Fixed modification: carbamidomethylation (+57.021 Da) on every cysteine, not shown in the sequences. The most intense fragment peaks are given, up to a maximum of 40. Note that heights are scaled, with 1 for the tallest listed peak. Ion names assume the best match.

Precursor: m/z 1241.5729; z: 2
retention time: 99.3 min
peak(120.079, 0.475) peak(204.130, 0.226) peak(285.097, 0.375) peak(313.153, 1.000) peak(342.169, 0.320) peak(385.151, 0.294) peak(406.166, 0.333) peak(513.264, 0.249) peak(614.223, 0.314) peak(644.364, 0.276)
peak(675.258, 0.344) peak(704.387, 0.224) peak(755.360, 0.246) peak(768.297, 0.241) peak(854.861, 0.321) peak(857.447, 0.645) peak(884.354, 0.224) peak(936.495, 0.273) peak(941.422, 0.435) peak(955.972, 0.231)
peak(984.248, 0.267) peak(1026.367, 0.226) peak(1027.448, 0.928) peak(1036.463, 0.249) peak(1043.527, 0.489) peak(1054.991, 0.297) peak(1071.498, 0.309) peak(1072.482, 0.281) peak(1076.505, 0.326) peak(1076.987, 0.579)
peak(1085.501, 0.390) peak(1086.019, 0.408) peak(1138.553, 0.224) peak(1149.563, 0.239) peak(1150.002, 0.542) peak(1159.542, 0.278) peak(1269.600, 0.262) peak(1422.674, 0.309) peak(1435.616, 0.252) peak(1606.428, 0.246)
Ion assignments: 313.15 (y2 +FF) | 513.26 (y4 +TV) | 857.45 (b7) | 1043.53 (b8 +W) | 1422.67 (b11 +SEY) | 1085.50 (b19^2+) | 941.42 (b16-NH3^2+) | 1027.45 (b18-NH3^2+) | 1076.51 (b19-H2O^2+) | 1076.99 (b19-NH3^2+) | 120.08 (F immonium)
Peptide call: LKDTWNVWSEYGNMSSATVFF
Certainty: 90%
Formula: C115H160N26O34S
Theoretical neutral mass: 2481.1311 Da
Error: +0.1 ppm
Intensity explained: 41%
Cleavages seen: 5 of 20
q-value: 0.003
Observed mass: 2481.131 Da
Cleavage: one end was not made by the enzyme
Order not fixed by the main ion series: L1-V7, S9-Y11, G12-A17, T18-V19

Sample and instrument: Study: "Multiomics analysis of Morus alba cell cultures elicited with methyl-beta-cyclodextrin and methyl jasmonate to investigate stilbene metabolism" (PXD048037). The analysed material came from Morus alba. The protease here was trypsin. Recorded with CID fragmentation (instrument: 6550 iFunnel Q-TOF LC/MS).